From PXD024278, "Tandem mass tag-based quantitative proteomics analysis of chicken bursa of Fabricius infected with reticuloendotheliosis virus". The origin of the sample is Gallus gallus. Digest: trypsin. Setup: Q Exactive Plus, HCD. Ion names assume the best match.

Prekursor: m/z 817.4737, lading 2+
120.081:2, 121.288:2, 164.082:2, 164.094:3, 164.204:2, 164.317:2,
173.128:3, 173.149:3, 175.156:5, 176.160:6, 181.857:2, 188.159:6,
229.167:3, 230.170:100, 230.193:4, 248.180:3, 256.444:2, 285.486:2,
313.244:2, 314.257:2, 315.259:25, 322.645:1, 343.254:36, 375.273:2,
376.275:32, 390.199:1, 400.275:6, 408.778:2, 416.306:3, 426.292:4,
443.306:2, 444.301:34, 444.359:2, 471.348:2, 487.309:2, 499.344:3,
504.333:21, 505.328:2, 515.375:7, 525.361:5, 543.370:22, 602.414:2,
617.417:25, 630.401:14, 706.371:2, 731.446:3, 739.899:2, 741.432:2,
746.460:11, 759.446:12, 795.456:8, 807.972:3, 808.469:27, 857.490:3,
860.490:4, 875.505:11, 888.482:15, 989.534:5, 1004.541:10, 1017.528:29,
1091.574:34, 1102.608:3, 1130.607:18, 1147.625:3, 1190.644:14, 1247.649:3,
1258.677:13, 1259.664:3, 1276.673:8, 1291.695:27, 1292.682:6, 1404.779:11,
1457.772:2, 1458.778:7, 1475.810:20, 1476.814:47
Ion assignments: 230.170 = intact tag, 315.259 = a1+, 343.254 = b1+, 376.275 = y1+, 416.306 = a2+, 426.292 = b2-H2O+, 444.301 = b2+, 487.309 = y2-NH3+, 504.333 = y2+, 515.375 = a3+, 525.361 = b3-H2O+, 543.370 = b3+, 617.417 = y3+, 630.401 = b4+, 731.446 = a5+, 741.432 = b5-H2O+, 746.460 = y4+, 759.446 = b5+, 808.469 = prec-H2O++, 857.490 = y5-H2O+, 860.490 = a6+, 875.505 = y5+, 888.482 = b6+, 989.534 = a7+, 1004.541 = y6+, 1017.528 = b7+, 1091.574 = y7+, 1130.607 = b8+, 1190.644 = y8+, 1258.677 = b9+, 1291.695 = y9+
Sequences that fit:
1) [TMT6plex]-LTVSEEELQK[TMT6plex] (99%)
Modified residues: a TMT 6/10/11-plex tag on the N-terminus and a TMT 6/10/11-plex tag on K10; Mass error: -0.7 ppm; Matched intensity: 73%; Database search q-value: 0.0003